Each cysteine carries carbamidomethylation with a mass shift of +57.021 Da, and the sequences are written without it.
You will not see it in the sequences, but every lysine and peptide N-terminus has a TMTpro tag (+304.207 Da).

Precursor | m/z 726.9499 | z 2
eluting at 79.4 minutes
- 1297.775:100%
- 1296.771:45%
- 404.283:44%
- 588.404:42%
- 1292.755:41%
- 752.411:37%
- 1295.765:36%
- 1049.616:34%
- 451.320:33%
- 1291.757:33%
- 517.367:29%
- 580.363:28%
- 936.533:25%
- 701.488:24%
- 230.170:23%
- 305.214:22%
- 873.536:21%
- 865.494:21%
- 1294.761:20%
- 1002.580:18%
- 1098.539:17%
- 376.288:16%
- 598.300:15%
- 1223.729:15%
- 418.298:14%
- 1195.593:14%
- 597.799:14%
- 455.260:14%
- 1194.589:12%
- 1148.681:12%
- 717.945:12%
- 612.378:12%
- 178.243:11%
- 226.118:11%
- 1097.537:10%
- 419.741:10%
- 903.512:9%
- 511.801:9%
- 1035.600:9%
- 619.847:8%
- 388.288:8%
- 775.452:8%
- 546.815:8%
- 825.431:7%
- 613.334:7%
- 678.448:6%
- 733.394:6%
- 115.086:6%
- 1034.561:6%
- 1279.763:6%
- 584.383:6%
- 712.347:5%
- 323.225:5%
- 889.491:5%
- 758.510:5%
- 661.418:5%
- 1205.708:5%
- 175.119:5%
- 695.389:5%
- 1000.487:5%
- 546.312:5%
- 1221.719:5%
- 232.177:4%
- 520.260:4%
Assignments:
- 451.320: y1+ +K
- 580.363: y2+ +E
- 695.389: y3+ +D
- 752.411: y4+ +G
- 865.494: y5+ +I
- 936.533: y6+ +A
- 1049.616: y7+ +L
- 404.283: b1+ +V
- 517.367: b2+ +L
- 588.404: b3+ +A
- 701.488: b4+ +I
- 758.510: b5+ +G
- 873.536: b6+ +D
- 1002.580: b7+ +E
- 376.288: a1+
- 717.945: prec-H2O++
- 305.214: whole tag
Possible peptides:
#1 VLAIGDEK (prob. 0.99)
Modifications: only the fixed ones
Elemental formula: C53[13C]14H115N11[15N]4O19
Calculated monoisotopic mass: 1451.8845 Da
Precursor mass error: +0.5 ppm
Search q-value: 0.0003
Protein match: General transcription factor 3C polypeptide 1 (GTF3C1, Q12789)
Position in protein: 1402-1409
Species: Homo sapiens
Observed mass: 1451.885 Da

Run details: This one is from Homo sapiens. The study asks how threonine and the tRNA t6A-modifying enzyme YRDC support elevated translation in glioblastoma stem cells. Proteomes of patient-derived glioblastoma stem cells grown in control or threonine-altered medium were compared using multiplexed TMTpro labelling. Recorded for this sample: strain: GSC456; material: glioblastoma stem cells; health: glioblastoma; fraction: 04. Digestion enzyme: trypsin. The measurements used Orbitrap Fusion Lumos as the mass spectrometer and HCD for fragmentation.